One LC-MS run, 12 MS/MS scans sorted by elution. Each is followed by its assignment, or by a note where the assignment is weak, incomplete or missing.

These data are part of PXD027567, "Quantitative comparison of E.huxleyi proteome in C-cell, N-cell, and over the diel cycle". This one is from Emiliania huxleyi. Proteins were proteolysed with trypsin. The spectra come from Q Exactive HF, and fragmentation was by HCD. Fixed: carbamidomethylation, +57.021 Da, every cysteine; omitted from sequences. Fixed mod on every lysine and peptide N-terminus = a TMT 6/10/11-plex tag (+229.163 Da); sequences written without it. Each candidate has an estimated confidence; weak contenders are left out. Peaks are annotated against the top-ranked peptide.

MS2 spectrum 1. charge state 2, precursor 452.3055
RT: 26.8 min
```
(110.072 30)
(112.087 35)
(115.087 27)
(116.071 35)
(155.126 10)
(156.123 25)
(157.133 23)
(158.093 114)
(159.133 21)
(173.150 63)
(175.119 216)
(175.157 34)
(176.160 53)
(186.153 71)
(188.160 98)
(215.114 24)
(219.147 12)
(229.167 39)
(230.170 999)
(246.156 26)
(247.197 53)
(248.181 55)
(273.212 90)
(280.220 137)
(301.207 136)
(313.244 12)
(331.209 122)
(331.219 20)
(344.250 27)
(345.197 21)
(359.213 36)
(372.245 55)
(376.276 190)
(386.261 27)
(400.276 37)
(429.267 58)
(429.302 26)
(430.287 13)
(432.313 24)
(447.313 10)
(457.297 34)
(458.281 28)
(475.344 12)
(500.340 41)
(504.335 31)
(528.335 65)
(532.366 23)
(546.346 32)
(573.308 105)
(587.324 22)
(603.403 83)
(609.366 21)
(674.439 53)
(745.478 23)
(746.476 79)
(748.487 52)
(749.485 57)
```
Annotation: nothing assigned
Suggested sequence: no confident match

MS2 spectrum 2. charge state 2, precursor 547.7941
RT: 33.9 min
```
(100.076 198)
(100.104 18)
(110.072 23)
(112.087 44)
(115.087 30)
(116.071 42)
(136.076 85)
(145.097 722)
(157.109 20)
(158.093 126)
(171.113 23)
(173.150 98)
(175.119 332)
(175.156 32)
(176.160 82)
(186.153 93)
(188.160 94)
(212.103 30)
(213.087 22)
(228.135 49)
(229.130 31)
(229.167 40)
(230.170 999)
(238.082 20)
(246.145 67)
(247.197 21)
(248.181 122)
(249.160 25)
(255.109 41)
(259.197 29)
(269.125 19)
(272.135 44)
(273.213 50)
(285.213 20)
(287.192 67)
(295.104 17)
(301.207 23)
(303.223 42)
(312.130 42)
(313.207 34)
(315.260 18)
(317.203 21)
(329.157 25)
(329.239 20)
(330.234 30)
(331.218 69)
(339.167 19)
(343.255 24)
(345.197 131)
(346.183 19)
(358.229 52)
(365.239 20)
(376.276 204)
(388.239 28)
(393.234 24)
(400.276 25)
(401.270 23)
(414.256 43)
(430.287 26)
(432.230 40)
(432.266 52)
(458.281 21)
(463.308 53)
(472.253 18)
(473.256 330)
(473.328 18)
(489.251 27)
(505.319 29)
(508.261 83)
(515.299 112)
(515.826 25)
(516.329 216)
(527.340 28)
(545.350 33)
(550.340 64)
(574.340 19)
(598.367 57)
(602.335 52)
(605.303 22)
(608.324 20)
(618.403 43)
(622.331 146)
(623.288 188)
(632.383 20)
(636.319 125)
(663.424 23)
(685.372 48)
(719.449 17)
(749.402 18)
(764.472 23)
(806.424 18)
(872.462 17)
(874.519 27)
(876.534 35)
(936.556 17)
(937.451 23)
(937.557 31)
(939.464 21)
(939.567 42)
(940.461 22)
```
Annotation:
230.170 tag ion
175.119 y1
473.256 b3
622.331 y5
158.093 y1-NH3
636.319 b4
136.076 imm. Y
287.192 b1
358.229 b2
112.087 imm. R-NH3
272.135 y2-NH3
330.234 a2
259.197 a1
329.157 y3-NH3
605.303 y5-NH3
608.324 a4
157.109 y1-H2O
346.183 y3
749.402 b5
806.424 b6
Suggested sequence: GADYLGNR
Chance of being right: 90%
Share of listed intensity explained: 37%; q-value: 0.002; Order not shown by the fragments: none

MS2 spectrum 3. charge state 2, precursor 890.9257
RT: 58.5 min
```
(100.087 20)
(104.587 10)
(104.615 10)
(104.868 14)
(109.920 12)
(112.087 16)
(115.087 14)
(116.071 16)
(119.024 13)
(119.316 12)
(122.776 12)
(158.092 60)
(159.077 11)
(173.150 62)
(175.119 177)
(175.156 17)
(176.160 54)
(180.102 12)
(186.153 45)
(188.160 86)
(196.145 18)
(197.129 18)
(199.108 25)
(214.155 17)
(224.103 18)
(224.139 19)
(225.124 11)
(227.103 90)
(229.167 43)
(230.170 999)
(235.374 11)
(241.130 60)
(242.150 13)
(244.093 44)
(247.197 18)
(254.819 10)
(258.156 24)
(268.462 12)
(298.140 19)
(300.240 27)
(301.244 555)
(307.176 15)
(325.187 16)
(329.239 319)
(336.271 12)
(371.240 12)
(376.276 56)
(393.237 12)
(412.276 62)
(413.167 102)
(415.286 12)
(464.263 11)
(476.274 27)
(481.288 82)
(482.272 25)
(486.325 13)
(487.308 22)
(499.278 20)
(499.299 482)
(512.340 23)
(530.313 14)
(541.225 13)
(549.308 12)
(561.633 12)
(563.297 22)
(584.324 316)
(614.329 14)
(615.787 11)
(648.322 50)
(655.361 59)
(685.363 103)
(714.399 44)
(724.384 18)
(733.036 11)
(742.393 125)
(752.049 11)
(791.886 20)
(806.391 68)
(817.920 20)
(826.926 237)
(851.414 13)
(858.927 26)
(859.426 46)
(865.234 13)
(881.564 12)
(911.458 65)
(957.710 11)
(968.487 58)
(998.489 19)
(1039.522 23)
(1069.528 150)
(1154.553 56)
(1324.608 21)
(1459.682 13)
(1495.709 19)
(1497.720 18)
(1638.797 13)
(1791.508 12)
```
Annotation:
230.170 tag ion
301.244 a1
499.299 y4-CH4SO
329.239 b1
584.324 b4-CH4SO
175.119 y1
1069.528 y10-CH4SO
742.393 b6-CH4SO
685.363 y6-CH4SO
413.167 internal-PEAD
806.391 b6
911.458 y8-CH4SO
412.276 b2-CH4SO
158.092 y1-NH3
655.361 b5-CH4SO
968.487 b8-CH4SO
1154.553 b10-CH4SO
648.322 b4
859.426 parent-CH4SO(2+) M+1
244.093 internal-GDA
476.274 b2
858.927 parent-CH4SO(2+)
258.156 y2-CH4SO
1039.522 b9-CH4SO
563.297 y4
998.489 y9-CH4SO
298.140 internal-PEA
112.087 imm. R-NH3
614.329 y5-CH4SO
1459.682 b12
541.225 internal-PEADQ
371.240 y3-CH4SO
Suggested sequence: VM[Oxidation]GDASPEADQLM[Oxidation]R
Chance of being right: 55%
Other candidates: none of these - 45%

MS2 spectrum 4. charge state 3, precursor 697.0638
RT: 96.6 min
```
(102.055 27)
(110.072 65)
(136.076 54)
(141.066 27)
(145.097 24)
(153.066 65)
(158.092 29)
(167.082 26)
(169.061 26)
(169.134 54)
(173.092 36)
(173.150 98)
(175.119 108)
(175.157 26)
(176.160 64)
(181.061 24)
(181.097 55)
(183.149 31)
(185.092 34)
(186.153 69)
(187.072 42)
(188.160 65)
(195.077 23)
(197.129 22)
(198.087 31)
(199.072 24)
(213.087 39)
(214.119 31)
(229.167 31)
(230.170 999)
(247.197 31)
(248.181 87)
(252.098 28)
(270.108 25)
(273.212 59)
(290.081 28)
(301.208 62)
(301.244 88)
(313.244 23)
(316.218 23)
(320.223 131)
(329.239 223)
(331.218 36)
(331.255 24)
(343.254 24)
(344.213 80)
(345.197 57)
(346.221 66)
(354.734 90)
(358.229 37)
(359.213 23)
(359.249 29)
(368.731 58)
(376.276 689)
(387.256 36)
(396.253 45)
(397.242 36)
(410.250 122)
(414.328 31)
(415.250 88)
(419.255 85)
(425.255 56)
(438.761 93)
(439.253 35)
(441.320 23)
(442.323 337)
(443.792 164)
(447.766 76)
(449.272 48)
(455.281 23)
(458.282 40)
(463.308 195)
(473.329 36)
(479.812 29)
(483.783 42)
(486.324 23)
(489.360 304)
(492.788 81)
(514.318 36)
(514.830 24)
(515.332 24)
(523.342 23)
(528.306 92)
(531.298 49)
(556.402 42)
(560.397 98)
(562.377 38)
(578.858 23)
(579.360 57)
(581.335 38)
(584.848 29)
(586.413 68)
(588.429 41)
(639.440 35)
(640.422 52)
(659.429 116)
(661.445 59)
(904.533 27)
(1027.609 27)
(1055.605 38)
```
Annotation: nothing assigned
Suggested sequence: no confident match

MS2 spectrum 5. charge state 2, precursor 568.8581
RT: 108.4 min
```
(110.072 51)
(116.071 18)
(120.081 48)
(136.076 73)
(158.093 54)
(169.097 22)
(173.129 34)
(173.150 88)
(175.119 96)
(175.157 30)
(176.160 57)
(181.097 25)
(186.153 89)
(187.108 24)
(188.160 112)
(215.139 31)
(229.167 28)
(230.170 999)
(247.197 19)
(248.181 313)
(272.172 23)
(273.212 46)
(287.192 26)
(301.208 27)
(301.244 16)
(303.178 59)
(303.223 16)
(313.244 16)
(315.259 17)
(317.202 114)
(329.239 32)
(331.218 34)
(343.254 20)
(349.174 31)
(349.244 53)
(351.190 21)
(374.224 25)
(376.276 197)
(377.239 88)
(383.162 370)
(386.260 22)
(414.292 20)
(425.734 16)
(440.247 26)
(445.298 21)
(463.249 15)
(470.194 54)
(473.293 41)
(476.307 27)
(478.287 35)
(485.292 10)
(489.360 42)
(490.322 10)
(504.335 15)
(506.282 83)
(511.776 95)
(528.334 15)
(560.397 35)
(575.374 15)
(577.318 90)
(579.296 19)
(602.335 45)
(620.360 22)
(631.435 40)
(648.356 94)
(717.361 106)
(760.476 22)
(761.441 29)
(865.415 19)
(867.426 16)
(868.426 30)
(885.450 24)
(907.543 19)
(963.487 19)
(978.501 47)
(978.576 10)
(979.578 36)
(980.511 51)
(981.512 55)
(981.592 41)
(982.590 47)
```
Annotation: nothing assigned
Suggested sequence: unassigned

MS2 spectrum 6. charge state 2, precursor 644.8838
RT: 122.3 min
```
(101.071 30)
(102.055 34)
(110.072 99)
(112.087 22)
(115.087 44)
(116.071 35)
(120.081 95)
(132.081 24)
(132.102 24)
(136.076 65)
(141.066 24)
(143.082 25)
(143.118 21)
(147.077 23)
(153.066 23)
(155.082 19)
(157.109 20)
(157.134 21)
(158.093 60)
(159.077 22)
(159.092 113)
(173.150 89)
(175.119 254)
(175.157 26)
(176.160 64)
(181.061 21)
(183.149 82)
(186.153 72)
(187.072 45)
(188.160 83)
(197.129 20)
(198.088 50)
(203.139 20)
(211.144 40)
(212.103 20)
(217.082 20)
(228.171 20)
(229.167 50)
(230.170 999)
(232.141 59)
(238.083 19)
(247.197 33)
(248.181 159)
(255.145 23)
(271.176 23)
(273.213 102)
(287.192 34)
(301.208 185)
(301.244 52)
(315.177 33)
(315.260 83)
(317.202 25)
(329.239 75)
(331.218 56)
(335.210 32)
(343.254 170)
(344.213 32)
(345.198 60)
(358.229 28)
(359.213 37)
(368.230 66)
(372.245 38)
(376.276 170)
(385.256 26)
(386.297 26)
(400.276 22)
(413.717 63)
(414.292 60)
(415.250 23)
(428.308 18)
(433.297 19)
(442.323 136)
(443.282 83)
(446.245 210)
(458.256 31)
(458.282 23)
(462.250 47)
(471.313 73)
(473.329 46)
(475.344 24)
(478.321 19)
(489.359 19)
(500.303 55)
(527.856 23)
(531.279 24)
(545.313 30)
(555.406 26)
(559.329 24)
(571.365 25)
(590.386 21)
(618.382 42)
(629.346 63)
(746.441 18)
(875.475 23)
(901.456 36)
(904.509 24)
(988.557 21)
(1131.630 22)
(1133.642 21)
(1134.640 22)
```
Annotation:
230.170 tag ion
175.119 y1
301.208 b1
273.213 a1
120.081 imm. F
471.313 b3
368.230 y3-NH3
158.093 y1-NH3
414.292 b2
618.382 b4
101.071 imm. Q
385.256 y3
386.297 a2
904.509 b7
271.176 y2-NH3
875.475 y8
112.087 imm. R-NH3
988.557 y9
590.386 a4
157.109 y1-H2O
746.441 b5
Suggested sequence: ALGFQGTPLR
Chance of being right: 90%
Share of listed intensity explained: 37%; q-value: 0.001; Order not shown by the fragments: G6-T7, P8-L9

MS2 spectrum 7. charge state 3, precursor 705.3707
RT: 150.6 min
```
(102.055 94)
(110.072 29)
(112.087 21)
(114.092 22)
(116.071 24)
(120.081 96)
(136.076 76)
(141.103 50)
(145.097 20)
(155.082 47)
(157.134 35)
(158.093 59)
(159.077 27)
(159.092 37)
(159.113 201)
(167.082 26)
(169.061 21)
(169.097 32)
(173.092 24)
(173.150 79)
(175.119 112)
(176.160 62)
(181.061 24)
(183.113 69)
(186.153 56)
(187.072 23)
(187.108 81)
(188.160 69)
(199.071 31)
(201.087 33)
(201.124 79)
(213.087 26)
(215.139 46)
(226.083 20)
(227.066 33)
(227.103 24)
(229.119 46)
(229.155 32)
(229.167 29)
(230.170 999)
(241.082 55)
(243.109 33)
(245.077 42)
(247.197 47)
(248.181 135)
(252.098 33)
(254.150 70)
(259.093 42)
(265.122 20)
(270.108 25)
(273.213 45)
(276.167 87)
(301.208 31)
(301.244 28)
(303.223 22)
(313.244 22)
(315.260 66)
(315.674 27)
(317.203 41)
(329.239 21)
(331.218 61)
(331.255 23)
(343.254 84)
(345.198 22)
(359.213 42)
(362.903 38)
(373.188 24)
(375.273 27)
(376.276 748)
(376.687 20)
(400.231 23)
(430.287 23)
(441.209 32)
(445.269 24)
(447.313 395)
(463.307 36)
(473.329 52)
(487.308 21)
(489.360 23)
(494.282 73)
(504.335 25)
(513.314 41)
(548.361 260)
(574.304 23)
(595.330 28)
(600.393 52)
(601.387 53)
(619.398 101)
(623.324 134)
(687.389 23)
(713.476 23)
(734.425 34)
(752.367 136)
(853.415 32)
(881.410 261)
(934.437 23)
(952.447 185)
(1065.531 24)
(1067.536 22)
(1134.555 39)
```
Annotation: nothing assigned
Suggested sequence: no reliable match

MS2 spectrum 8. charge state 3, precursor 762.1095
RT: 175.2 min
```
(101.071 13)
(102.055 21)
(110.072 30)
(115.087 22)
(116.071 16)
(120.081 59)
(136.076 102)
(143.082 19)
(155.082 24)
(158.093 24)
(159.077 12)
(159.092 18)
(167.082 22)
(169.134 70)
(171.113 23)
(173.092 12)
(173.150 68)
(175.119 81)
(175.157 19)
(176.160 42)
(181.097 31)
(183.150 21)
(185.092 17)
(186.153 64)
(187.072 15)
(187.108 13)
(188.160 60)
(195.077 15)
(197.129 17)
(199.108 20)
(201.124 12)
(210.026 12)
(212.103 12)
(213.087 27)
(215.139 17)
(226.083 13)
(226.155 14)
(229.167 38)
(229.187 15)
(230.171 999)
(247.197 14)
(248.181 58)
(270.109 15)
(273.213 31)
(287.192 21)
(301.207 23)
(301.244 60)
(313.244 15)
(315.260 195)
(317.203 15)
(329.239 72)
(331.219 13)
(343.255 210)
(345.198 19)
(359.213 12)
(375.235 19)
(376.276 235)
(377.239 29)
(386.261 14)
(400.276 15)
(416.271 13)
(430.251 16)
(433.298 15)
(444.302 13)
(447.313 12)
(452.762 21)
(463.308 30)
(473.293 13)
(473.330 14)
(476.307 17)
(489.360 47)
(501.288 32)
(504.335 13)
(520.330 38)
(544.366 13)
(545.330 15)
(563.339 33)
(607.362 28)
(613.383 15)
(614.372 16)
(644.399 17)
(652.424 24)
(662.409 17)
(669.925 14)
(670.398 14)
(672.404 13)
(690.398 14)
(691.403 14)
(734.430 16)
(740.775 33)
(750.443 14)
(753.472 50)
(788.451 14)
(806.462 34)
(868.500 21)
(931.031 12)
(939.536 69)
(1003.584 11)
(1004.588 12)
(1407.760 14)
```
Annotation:
230.171 tag ion
376.276 y1
343.255 b1
315.260 a1
136.076 imm. Y
753.472 y4
489.360 y2
740.775 parent-CH4SO(3+)
377.239 y4(2+)
652.424 y3
102.055 imm. E
868.500 y5
613.383 y6(2+)
670.398 b4
669.925 y7(2+)
Suggested sequence: LPTEM[Oxidation]EIKDTYLK
Chance of being right: 98%
Share of listed intensity explained: 50%; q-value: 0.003; Order not shown by the fragments: P2-E4, M5-E6
Probable co-eluting peptide: VFSVSGPVVIANEM[Oxidation]SGSK/3 at m/z 761.42, with y2 463.308, b2 476.307, y3 520.330, b3 563.339, y4 607.362, b4 662.409, b6 806.462

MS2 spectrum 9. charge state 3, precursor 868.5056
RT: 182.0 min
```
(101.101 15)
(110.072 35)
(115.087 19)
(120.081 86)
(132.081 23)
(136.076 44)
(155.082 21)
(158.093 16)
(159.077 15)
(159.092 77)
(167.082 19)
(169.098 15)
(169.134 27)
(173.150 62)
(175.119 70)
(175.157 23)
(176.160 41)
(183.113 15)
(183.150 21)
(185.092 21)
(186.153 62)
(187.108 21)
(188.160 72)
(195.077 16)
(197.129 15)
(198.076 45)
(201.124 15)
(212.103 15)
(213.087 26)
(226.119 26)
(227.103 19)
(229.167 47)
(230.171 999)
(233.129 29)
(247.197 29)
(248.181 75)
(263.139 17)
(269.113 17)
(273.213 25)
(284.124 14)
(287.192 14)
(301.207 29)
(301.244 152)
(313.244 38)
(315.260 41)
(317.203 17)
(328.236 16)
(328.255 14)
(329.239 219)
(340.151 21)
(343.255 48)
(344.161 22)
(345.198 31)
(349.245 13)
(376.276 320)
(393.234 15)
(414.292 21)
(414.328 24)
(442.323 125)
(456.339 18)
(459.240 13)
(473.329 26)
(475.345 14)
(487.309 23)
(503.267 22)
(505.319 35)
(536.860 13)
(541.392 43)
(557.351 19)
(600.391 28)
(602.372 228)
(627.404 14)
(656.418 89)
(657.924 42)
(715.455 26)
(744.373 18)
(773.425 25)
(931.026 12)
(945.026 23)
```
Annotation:
230.171 tag ion
376.276 y1
602.372 y3
329.239 b1
301.244 a1
442.323 b2
656.418 b4
541.392 b3
657.924 y7(2+)
505.319 y2
600.391 internal-LEK
715.455 y4
414.328 a2
945.026 b13(2+)
487.309 y2-H2O
536.860 y5(2+)
931.026 y12(2+)
Suggested sequence: VIVDSTGCLDLEKIPEK
Chance of being right: 99%
Share of listed intensity explained: 58%; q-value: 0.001; Order not shown by the fragments: T6-D10, L11-E12

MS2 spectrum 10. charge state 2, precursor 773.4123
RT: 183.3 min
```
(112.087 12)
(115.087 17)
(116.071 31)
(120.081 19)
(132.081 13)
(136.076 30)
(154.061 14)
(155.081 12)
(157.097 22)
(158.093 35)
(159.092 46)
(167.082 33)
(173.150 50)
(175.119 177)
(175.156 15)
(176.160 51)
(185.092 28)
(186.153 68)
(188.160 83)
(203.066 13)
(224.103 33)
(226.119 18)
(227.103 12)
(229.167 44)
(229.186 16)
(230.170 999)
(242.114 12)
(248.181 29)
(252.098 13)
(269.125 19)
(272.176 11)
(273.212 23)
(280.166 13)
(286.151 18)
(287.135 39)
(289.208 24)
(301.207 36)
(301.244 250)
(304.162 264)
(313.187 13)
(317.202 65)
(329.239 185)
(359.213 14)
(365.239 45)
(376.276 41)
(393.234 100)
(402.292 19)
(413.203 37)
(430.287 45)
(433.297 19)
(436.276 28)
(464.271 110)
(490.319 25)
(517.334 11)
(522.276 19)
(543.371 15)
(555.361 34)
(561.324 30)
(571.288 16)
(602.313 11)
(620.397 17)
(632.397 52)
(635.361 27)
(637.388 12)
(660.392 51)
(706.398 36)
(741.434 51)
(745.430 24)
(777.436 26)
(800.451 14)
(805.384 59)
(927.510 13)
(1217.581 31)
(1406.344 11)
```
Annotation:
230.170 tag ion
304.162 y2
301.244 a1
329.239 b1
175.119 y1
805.384 y6
741.434 b5
159.092 imm. W
287.135 y2-NH3
413.203 internal-PSLD
158.093 y1-NH3
1217.581 y10
286.151 y2-H2O
927.510 b6
112.087 imm. R-NH3
Suggested sequence: VPSLDWISDER
Chance of being right: 70%
Other candidates: none of these - 30%
Probable co-eluting peptide: SLLSDYFGGK/2 at m/z 772.94, with y1 376.276, b2 430.287, y2 433.297, y3 490.319, b3 543.371, y4 637.388, b5 745.430, y5 800.451

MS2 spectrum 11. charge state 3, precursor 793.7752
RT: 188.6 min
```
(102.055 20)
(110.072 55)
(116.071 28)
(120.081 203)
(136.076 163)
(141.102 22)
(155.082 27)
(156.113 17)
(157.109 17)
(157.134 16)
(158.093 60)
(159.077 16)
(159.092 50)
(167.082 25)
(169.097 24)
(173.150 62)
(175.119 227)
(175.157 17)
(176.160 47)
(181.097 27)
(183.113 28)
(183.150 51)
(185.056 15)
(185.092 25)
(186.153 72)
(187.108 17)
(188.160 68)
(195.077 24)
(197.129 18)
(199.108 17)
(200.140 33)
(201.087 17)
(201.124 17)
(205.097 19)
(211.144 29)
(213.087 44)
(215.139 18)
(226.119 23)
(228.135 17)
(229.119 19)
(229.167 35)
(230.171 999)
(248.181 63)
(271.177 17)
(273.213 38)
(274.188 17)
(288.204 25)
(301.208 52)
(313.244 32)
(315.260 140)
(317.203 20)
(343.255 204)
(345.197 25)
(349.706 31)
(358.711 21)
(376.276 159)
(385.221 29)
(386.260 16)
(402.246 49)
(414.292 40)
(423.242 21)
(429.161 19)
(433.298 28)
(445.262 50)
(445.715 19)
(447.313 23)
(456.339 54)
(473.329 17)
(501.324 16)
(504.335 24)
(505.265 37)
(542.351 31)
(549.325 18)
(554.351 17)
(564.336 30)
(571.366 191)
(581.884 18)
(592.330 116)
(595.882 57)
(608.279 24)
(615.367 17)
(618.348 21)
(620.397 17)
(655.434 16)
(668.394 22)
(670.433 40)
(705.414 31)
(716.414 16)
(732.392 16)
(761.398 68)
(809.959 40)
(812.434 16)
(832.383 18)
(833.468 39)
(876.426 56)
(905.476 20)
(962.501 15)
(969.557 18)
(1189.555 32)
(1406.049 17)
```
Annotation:
230.171 tag ion
175.119 y1
343.255 b1
571.366 b3
136.076 imm. Y
315.260 a1
761.398 y6
158.093 y1-NH3
595.882 b6(2+)
876.426 y7
456.339 b2
402.246 y3
809.959 b10(2+)
670.433 b4
1189.555 y10
385.221 y3-NH3
288.204 y2
102.055 imm. E
429.161 internal-PTDD
157.109 y1-H2O
271.177 y2-NH3
620.397 internal-VYK
Suggested sequence: IIDVYKPTDDVMENLR
Chance of being right: 98%
Share of listed intensity explained: 50%; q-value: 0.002; Order not shown by the fragments: Y5-K6, P7-D9, V11-E13

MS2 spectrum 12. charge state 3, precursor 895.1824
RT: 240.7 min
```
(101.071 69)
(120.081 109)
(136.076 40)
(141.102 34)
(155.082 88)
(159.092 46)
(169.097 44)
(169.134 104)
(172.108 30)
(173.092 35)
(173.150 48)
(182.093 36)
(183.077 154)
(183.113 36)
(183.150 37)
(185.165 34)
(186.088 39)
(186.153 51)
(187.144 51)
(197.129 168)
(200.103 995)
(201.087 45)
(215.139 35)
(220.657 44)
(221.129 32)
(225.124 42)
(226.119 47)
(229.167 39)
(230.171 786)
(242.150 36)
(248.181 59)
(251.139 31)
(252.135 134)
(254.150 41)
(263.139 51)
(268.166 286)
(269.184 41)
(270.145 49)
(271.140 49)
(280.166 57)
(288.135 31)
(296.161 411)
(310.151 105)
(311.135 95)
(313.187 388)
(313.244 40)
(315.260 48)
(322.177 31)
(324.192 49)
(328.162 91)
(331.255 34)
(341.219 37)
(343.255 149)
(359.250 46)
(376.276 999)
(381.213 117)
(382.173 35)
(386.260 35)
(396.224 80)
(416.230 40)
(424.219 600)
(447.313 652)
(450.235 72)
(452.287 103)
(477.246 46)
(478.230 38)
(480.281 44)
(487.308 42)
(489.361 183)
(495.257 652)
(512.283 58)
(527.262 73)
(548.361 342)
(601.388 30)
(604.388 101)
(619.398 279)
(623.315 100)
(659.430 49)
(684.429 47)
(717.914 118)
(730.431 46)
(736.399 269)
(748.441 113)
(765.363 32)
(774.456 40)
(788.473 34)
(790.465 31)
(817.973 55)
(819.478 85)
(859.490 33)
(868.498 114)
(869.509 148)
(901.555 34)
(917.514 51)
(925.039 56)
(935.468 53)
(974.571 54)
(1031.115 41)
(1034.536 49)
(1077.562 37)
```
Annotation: nothing assigned
Suggested sequence: unassigned